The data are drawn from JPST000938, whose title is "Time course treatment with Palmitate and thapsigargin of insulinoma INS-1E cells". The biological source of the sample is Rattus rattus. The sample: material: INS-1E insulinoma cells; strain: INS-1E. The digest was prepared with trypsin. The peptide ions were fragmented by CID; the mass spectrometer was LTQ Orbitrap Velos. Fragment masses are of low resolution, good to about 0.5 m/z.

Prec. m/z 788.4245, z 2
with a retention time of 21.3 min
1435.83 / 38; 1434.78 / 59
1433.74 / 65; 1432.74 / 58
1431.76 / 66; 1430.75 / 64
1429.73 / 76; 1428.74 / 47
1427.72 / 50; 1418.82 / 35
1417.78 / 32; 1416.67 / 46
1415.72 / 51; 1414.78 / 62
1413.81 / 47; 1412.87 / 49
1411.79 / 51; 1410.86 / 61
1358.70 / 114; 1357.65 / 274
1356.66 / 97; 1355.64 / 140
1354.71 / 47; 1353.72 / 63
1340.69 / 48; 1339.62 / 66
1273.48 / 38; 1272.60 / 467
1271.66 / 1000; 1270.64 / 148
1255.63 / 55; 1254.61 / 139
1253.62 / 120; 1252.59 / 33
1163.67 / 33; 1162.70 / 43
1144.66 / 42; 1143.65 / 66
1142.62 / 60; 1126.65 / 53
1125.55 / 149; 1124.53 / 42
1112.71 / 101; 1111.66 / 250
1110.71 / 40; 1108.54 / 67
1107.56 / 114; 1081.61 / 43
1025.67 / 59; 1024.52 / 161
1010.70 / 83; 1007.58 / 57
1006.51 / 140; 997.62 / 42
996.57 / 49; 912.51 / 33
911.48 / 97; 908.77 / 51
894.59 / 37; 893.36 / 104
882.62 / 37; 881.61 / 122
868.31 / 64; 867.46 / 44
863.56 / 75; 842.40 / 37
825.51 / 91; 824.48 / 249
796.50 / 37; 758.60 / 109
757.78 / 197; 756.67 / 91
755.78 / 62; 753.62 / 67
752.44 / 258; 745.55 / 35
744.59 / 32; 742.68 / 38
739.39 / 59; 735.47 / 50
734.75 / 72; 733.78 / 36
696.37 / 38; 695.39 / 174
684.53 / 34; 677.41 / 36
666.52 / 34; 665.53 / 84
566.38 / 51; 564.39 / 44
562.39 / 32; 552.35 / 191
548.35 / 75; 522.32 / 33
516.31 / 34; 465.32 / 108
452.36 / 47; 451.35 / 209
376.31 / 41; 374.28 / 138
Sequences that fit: {"[+304.2054]-C[+57.0215]TEESLTK[+304.2054]": "confident, 99%"}
PTMs: an iTRAQ 8-plex tag on the N-terminus, carbamidomethylation on C1 and an iTRAQ 8-plex tag on K8
Calculated monoisotopic mass: 1574.8435 Da
Intensity explained: 39%
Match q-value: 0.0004
Source protein: Family with sequence similarity 135, member A (Fam135a, A0A8I5ZQV8)
Location: 750-757
Precursor neutral mass: 1574.834 Da
Order not shown by the fragments: none
Fragment annotation: y1 = 451.35; y2 = 552.35; y3 = 665.53; y4 = 752.44; y5 = 881.61; y6 = 1010.70; y7 = 1111.66; b1 = 465.32; b2 = 566.38; b3 = 695.39; b4 = 824.48; b5 = 911.48; b6 = 1024.52; b7 = 1125.55; y4-NH3 = 735.47; y5-H2O = 863.56; b2-H2O = 548.35; b3-H2O = 677.41; b5-H2O = 893.36; b6-H2O = 1006.51; b7-H2O = 1107.56; a6 = 996.57; y1+i = 452.36; y3+i = 666.52; b3+i = 696.37; y4+i = 753.62; b4+i = 825.51; y5+i = 882.62; b5+i = 912.51; b6-H2O+i = 1007.58; b6+i = 1025.67; b7-H2O+i = 1108.54; y7+i = 1112.71; b7+i = 1126.65